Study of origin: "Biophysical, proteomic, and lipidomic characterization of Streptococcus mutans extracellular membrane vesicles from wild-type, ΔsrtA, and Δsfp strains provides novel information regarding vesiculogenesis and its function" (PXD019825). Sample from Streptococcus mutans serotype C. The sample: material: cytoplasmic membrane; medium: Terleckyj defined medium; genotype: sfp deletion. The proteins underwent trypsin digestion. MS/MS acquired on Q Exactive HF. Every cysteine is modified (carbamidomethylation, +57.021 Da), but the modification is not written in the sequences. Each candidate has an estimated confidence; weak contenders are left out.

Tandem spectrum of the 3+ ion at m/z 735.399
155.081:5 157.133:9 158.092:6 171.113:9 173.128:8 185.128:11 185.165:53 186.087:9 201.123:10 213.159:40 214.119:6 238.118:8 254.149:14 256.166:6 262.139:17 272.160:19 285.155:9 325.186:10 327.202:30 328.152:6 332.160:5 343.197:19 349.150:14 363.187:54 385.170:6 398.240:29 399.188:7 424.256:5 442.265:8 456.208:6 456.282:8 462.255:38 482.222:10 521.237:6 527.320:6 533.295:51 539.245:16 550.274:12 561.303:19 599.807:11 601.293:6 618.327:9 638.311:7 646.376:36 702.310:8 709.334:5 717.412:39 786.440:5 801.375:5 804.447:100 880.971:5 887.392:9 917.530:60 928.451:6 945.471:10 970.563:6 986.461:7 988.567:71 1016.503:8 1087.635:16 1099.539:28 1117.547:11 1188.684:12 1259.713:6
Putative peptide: IVNAYGPTEATVALSALAVTDK
Reliability: 0.99
Calculated mass: 2203.1736 Da; Bonds covered: 17 of 21; Source protein: D-alanine--D-alanyl carrier protein ligase (dltA, Q53526); Species: Streptococcus mutans
Ions assigned:
m/z 155.081: int(GP)
m/z 157.133: int(AL-CO)
m/z 158.092: int(NA-CO)
m/z 171.113: int(VA)
m/z 173.128: int(TV-CO)
m/z 185.128: int(AL)
m/z 185.165: a2
m/z 186.087: int(NA)
m/z 201.123: int(TV)
m/z 213.159: b2
m/z 214.119: int(VN)
m/z 254.149: int(ATV-H2O)
m/z 256.166: int(ALA)
m/z 262.139: y2
m/z 272.160: int(ATV)
m/z 285.155: int(VNA)
m/z 327.202: b3
m/z 328.152: int(PTE)
m/z 343.197: int(ATVA)
m/z 349.150: int(NAY)
m/z 363.187: y3
m/z 385.170: int(GPTE)
m/z 398.240: b4
m/z 399.188: int(PTEA)
m/z 462.255: y4
m/z 533.295: y5
m/z 561.303: b5
m/z 601.293: b6-NH3
m/z 618.327: b6
m/z 646.376: y6
m/z 717.412: y7
m/z 786.440: y8-H2O
m/z 804.447: y8
m/z 917.530: y9
m/z 945.471: b9
m/z 970.563: y10-H2O
m/z 988.567: y10
m/z 1016.503: b10
m/z 1087.635: y11
m/z 1099.539: b11-H2O
m/z 1117.547: b11
m/z 1188.684: y12
m/z 1259.713: y13